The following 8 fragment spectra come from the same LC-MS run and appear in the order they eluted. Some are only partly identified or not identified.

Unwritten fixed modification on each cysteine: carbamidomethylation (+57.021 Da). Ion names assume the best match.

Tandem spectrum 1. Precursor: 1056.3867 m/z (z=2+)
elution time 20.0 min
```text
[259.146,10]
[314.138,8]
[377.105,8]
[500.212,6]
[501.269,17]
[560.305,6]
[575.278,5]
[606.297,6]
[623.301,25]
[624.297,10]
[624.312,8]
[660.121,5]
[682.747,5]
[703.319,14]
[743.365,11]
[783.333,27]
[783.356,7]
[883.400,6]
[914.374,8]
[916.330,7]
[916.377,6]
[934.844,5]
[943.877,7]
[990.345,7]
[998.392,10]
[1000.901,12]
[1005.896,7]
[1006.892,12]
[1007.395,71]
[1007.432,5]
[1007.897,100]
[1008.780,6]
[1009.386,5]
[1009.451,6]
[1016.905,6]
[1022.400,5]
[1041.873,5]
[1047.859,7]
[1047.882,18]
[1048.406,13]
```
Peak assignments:
b5: 501.269
y5: 623.301
b7: 703.319
y6: 783.333
b9-H2O: 914.374
p-H3PO4++: 1007.395
p-H3PO4++ isotope: 1007.897
p-NH3++: 1047.882
Possible sequences:
1. KGSLDSDNDDS(ph)DCPYSEK [uncertain, 45%]
2. KGSLDS(ph)DNDDSDCPYSEK [outside chance, 15%]

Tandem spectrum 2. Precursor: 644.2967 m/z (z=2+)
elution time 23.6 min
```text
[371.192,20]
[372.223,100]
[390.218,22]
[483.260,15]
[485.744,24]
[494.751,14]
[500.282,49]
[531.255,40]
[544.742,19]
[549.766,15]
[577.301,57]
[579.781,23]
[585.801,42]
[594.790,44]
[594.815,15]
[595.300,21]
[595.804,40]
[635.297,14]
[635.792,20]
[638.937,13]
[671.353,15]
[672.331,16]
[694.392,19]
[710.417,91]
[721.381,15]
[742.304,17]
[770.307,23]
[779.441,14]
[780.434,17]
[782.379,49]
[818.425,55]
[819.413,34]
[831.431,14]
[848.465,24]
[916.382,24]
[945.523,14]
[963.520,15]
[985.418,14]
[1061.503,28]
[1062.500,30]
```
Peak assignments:
y3: 372.223
y4-NH3: 483.260
y4: 500.282
y9++: 531.255
y10++: 579.781
p-H2O++: 635.297
p-NH3++: 635.792
y6: 710.417
b7-H2O: 770.307
y7-H3PO4: 779.441
b8: 916.382
y9-H3PO4: 963.520
y9: 1061.503
y9 isotope: 1062.500
Possible sequences:
1. EPPSS(ph)PLQPQK [secure, 98%]
PTMs: phosphorylation on S5
Formula: C53H87N14O21P
Share of listed intensity explained: 43%
Cleavages seen: 5 of 10
Protein: La-related protein 4B (LARP4B, Q92615)
Protein positions: 660-670

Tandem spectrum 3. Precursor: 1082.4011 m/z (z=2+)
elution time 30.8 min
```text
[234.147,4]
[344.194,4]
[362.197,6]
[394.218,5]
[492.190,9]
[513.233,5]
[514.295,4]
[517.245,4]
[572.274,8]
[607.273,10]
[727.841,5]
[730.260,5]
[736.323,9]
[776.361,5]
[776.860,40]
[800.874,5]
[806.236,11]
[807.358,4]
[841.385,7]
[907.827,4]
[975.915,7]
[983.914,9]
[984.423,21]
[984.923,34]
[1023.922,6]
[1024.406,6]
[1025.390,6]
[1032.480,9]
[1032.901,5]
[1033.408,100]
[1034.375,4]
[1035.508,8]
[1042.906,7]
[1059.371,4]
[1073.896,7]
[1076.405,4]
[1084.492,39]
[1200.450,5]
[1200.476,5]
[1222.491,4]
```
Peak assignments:
y2: 234.147
y3-H2O: 344.194
y3: 362.197
b4-H3PO4: 492.190
y6: 607.273
b13-H3PO4++: 730.260
y7: 736.323
b6: 806.236
y8: 807.358
p-H3PO4++: 1033.408
p-NH3++: 1073.896
Possible sequences:
1. RVS(ph)S(ph)SESDFSDAEGGMQSK [uncertain, 60%]
2. RVSS(ph)S(ph)ESDFSDAEGGMQSK [outside chance, 10%]
3. RVS(ph)SS(ph)ESDFSDAEGGMQSK [outside chance, 5%]

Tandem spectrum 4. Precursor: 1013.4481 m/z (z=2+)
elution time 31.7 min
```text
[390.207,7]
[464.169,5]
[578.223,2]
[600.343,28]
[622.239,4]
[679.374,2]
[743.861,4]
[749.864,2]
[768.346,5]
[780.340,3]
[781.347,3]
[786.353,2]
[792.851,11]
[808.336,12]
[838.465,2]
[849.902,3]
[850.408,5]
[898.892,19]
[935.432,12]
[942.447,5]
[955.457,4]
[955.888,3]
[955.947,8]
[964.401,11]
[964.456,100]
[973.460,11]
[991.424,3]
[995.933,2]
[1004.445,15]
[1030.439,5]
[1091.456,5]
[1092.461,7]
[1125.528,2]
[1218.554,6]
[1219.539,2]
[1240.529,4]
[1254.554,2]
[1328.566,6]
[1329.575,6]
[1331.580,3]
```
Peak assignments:
y14-H2O++: 768.346
y7: 935.432
p-H3PO4++: 964.456
b11: 1004.445
b12: 1091.456
b12 isotope: 1092.461
b13: 1219.539
Possible sequences:
1. GTQSVSGQDGSSQRPT(ph)PTR [outside chance, 25%]
2. GTQSVSGQDGSS(ph)QRPTPTR [outside chance, 10%]
3. GTQSVSGQDGS(ph)SQRPTPTR [outside chance, 5%]
4. GTQSVSGQDGSSQRPTPT(ph)R [outside chance, 5%]

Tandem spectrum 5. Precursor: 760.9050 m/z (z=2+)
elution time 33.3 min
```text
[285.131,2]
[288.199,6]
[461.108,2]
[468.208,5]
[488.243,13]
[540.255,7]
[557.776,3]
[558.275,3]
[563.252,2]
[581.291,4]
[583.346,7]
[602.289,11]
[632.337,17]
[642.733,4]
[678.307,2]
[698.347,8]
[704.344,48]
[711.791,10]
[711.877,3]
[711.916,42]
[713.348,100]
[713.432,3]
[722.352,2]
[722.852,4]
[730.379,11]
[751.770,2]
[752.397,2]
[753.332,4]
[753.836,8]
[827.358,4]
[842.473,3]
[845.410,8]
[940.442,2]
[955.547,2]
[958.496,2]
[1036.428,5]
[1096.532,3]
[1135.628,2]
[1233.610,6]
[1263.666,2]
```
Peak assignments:
y2: 288.199
y10-H3PO4++: 583.346
y10++: 632.337
p-H3PO4++: 711.916
p-NH3++: 752.397
y6: 827.358
y7-H3PO4: 842.473
y7: 940.442
y8-H3PO4: 955.547
b10-H3PO4: 1135.628
b10: 1233.610
y10: 1263.666
Possible sequences:
1. KEPLIIS(ph)KEDIR [uncertain, 55%]
2. KEPLILS(ph)KEDIR [outside chance, 35%]

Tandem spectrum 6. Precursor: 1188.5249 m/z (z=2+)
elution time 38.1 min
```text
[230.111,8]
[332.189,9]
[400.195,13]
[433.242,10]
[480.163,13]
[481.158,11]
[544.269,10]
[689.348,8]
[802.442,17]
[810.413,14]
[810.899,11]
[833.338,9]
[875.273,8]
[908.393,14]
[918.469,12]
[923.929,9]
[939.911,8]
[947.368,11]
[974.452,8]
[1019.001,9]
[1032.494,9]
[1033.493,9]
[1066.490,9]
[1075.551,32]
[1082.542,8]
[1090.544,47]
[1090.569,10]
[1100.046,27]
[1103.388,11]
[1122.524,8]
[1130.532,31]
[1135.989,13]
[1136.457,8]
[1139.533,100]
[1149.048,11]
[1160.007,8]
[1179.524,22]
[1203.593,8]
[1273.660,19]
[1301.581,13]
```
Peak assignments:
QT internal: 230.111
y3: 332.189
y4: 433.242
b4-H3PO4: 480.163
y5-NH3: 544.269
y6: 689.348
y7: 802.442
b7: 875.273
b15++: 908.393
y17-H2O++: 974.452
y9: 1032.494
y9 isotope: 1033.493
b19-H3PO4++: 1066.490
b9: 1103.388
p-H3PO4++: 1139.533
p-H2O++: 1179.524
y11: 1273.660
Possible sequences:
1. RS(ph)SS(ph)PAELDLKDDLQQTQGK [uncertain, 50%]
2. RSS(ph)S(ph)PAELDLKDDLQQTQGK [uncertain, 40%]
3. RS(ph)S(ph)SPAELDLKDDLQQTQGK [outside chance, 10%]
Protein: Ral GTPase-activating protein subunit alpha-2 (RALGAPA2, Q2PPJ7)
Protein positions: 818-837

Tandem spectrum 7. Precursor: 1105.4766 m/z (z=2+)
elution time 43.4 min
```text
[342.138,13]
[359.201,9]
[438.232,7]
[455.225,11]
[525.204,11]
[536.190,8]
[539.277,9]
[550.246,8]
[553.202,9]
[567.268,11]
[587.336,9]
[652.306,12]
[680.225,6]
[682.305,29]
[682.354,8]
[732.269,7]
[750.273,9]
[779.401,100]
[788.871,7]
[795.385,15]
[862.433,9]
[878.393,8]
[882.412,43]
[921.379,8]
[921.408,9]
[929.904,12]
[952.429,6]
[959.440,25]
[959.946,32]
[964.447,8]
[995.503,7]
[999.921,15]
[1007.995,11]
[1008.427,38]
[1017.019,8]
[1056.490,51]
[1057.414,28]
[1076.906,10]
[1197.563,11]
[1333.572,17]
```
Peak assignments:
y3: 359.201
y6: 682.354
y7: 779.401
y8-H3PO4: 862.433
b8: 878.393
p-H3PO4++: 1056.490
b12-H3PO4: 1333.572
Possible sequences:
1. KGS(ph)PVSEIGWET(ph)PPPESPR [uncertain, 55%]
2. KGSPVS(ph)EIGWET(ph)PPPESPR [outside chance, 30%]
Protein: Beta-1-syntrophin (SNTB1, Q13884)
Protein positions: 203-221

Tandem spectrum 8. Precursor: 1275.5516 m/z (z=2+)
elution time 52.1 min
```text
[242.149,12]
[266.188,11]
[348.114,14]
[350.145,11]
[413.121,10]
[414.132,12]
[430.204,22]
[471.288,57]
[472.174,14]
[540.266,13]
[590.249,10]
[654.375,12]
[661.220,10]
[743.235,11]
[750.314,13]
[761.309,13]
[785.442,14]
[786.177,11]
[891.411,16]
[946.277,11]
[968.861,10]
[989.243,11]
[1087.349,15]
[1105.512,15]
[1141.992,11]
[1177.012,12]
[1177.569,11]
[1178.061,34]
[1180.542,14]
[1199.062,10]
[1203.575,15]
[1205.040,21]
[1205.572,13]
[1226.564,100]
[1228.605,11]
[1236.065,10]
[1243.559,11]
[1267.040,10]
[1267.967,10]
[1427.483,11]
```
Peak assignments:
y4: 471.288
y7: 785.442
b5: 786.177
b8: 1087.349
y11: 1203.575
Possible sequences:
1. KYS(ph)S(ph)CSTIFLDDSTVSQPNLK [outside chance, 15%]
2. KY(ph)S(ph)SCSTIFLDDSTVSQPNLK [outside chance, 15%]
3. KYSS(ph)CS(ph)TIFLDDSTVSQPNLK [outside chance, 15%]
4. KYS(ph)SCS(ph)TIFLDDSTVSQPNLK [outside chance, 15%]

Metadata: This sample is of Homo sapiens origin. The digest was prepared with trypsin. Run on autoflex.